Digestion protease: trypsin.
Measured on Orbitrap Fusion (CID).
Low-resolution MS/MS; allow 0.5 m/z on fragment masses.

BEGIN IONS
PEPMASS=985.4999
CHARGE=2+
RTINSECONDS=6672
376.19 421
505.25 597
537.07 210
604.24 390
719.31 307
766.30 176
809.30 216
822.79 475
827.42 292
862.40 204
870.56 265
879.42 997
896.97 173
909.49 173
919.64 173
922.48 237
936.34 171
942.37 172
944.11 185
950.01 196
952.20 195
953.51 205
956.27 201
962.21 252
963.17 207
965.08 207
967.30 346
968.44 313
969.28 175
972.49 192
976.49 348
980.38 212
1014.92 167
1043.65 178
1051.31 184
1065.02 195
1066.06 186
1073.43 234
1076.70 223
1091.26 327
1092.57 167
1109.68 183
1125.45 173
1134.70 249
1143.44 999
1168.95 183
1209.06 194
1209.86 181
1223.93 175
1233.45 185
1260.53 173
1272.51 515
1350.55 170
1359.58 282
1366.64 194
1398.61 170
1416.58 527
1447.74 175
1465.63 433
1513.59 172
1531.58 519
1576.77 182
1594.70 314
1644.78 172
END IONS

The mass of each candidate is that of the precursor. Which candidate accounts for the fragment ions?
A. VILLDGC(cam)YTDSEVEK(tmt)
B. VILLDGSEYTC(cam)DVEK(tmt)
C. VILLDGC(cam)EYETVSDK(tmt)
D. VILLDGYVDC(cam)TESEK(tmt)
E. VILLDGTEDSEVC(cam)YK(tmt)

The answer is B.

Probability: 0.99
Fragment ions:
- 376.19: y1
- 505.25: y2
- 604.24: y3
- 719.31: y4
- 766.30: y11++
- 809.30: b8-H2O
- 822.79: y12++
- 827.42: b8
- 862.40: y5-NH3
- 879.42: y5
- 972.49: b9-H2O
- 976.49: precursor-H2O++
- 980.38: y6
- 1073.43: b10-H2O
- 1125.45: y7-H2O
- 1143.44: y7
- 1233.45: b11-H2O
- 1272.51: y8
- 1359.58: y9
- 1366.64: b12
- 1398.61: y10-H2O
- 1416.58: y10
- 1465.63: b13
- 1513.59: y11-H2O
- 1531.58: y11
- 1594.70: b14
- 1644.78: y12